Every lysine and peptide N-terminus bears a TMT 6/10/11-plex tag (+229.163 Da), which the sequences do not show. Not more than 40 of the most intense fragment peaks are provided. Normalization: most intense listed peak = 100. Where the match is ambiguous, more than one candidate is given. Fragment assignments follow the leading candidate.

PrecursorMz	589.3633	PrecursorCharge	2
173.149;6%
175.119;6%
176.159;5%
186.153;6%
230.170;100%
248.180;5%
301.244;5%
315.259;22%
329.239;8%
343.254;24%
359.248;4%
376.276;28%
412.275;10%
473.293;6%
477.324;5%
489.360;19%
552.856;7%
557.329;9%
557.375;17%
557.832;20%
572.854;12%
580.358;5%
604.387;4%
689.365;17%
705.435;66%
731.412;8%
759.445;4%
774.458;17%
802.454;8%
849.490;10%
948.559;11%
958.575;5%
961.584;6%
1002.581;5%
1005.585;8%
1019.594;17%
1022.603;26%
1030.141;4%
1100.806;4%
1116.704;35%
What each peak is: y_1 376.276, y_2 489.360, y_3 604.387, y_4 705.435, y_6 849.490, b_1 329.239, b_3 473.293, b_5 689.365, b_6 802.454, y_1-NH3 359.248, a_1 301.244, a_6 774.458, prec-H2O++ 580.358, whole tag 230.170
Likeliest peptide: VSGTDLK
Match confidence: strong, 95%
Alternative assignments: none
Modified residues: only the fixed ones | Molecular formula: C46[13C]8H94N10[15N]2O16 | Precursor mass error: +0.1 ppm | Backbone bonds with an ion: 5 of 6 | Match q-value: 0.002 | Neutral mass: 1176.712 Da

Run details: The sample derives from Canis lupus familiaris. The sample: strain: MDCK-II. Proteolysis: trypsin. Spectrometer: Orbitrap Fusion Lumos.